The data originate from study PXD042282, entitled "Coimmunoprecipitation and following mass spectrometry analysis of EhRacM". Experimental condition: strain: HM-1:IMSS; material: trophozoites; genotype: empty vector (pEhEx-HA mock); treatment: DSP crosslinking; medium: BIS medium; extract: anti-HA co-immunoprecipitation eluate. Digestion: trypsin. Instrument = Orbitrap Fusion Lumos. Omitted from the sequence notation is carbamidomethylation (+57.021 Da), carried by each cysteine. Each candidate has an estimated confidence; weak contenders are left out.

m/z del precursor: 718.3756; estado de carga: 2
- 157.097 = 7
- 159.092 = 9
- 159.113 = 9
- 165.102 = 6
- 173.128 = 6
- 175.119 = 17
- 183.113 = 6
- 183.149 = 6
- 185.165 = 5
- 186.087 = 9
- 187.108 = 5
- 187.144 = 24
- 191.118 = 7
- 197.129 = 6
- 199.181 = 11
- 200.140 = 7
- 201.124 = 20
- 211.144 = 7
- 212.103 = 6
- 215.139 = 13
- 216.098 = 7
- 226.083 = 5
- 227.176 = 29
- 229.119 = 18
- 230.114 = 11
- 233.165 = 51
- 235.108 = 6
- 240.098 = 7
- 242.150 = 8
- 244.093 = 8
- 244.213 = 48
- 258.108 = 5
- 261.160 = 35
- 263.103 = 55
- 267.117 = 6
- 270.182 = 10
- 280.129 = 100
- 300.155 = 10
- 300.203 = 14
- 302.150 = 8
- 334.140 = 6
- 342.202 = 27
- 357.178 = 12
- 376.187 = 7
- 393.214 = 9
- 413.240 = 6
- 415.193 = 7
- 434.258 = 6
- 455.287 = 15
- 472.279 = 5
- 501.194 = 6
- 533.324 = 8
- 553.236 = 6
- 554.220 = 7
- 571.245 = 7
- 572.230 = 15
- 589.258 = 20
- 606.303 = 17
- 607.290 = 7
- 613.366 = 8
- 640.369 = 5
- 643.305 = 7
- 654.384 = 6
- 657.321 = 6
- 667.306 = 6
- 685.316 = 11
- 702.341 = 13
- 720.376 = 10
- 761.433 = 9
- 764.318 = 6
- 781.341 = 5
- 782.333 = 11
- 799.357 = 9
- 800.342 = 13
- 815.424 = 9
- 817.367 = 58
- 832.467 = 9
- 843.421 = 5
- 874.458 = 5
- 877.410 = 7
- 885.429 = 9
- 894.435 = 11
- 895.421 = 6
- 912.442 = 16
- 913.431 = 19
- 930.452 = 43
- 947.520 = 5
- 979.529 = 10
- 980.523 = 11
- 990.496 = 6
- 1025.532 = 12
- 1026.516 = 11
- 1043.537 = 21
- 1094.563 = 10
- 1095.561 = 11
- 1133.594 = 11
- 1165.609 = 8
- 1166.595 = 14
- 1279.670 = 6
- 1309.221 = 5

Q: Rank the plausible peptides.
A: SSTQNALDILLFN (confidence 0.99)

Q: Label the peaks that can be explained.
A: 258.108 b3-H2O; 263.103 y2-NH3; 280.129 y2; 300.155 int ALD; 342.202 int LDI; 376.187 y3-NH3; 393.214 y3; 413.240 int ALDI; 415.193 int TQNA; 455.287 int LDIL; 501.194 b5-NH3; 571.245 b6-H2O; 572.230 b6-NH3; 589.258 b6; 685.316 b7-NH3; 702.341 b7; 799.357 b8-H2O; 800.342 b8-NH3; 817.367 b8; 912.442 b9-H2O; 913.431 b9-NH3; 930.452 b9; 1025.532 b10-H2O; 1026.516 b10-NH3; 1043.537 b10